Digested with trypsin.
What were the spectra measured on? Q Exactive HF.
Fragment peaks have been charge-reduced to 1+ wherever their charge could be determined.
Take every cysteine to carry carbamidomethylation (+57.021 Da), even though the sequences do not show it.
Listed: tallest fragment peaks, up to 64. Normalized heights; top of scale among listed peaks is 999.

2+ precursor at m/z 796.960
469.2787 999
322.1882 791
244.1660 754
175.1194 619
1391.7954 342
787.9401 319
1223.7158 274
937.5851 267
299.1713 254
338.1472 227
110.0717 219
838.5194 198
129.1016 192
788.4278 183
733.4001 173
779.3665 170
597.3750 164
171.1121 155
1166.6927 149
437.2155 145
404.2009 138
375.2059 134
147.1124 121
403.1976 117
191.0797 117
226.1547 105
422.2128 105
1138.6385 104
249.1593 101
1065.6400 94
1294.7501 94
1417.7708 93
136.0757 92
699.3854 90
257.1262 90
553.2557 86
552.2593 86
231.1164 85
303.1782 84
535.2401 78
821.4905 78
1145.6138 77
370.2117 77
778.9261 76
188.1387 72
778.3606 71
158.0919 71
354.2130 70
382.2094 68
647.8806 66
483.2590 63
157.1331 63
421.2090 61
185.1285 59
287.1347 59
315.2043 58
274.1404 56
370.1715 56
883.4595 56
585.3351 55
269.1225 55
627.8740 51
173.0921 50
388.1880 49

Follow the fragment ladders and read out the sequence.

Neutral mass 1591.905 Da (precursor m/z 796.960, 2+).

y series, C-terminal end first, starting from the mass of water plus a proton (19.018):
y1 147.1124: +128.0946 = K
y2 244.1660: +97.0536 = P
y3 315.2043: +71.0383 = A
y5 469.2787: +154.0744 = a gap that fits G + P (order open)
y6 597.3750: +128.0963 = K
y8 838.5194: +241.1444 = a gap that fits L/I + Q (order open)
y9 937.5851: +99.0657 = V
y10 1065.6400: +128.0549 = Q
y11 1166.6927: +101.0527 = T
y12 1223.7158: +57.0231 = G
y13 1294.7501: +71.0343 = A
From the final y ion to the full peptide (MH+): 298.16 = a gap, not read here

Stepping through the b ions from the N-terminus, beginning from a proton (1.007):
b2 171.1121: +170.1048 = a gap that fits A + V, or G + L/I (order open)
b3 299.1713: +128.0592 = Q
b4 370.2117: +71.0404 = A
b 883.4595: +513.2478 = a gap, not read here

Joining the ladders at b 883.4595 and y 838.5194: 128.06 = Q
Joining the ladders at b 883.4595 and y 597.3750: 113.09 = L/I

Partial sequence: {170.1048}QAGTQVQLK{154.0744}APK. L = Leu or Ile.

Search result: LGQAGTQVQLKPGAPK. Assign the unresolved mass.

LG accounts for the 170.1048 gap (calc. 170.106).
PG accounts for the 154.0744 gap (calc. 154.074).
Whole peptide: calculated 1591.905 Da, measured 1591.905.

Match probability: 99%
Annotation: 129.1016: y1-H2O, 147.1124: y1, 171.1121: b2, 226.1547: y2-H2O, 244.1660: y2, 257.1262: GQA internal, 287.1347: GTQ internal, 299.1713: b3, 315.2043: y3, 354.2130: y4-H2O, 370.2117: b4, 469.2787: y5, 597.3750: y6, 647.8806: y13(2+), 821.4905: y8-NH3, 838.5194: y8, 883.4595: b9, 937.5851: y9, 1065.6400: y10, 1166.6927: y11, 1223.7158: y12, 1294.7501: y13